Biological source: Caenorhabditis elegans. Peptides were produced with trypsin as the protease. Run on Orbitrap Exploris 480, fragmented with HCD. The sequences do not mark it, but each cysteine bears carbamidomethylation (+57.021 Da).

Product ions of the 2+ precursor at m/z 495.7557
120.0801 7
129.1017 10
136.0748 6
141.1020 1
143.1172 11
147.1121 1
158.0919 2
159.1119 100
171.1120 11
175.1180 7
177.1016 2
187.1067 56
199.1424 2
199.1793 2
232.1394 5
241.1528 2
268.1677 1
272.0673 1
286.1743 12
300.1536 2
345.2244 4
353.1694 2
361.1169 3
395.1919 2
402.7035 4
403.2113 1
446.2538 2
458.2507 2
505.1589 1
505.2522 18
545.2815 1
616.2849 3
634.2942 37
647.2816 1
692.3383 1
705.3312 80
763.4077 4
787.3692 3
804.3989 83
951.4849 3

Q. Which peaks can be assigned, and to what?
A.
143.12 int VA-CO
158.09 y1-NH3+
159.11 a2+
171.11 int VA
175.12 y1+
187.11 b2+
199.14 int VV
232.14 y2+
268.17 b3-H2O+
286.17 b3+
300.15 int VAE
345.22 y3+
353.17 y6++
361.12 int AEC
402.70 y7++
505.25 y4+
616.28 y5-H2O+
634.29 y5+
705.33 y6+
787.37 y7-NH3+
804.40 y7+

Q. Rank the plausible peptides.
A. SVVAECLGR
Confidence: high, 99%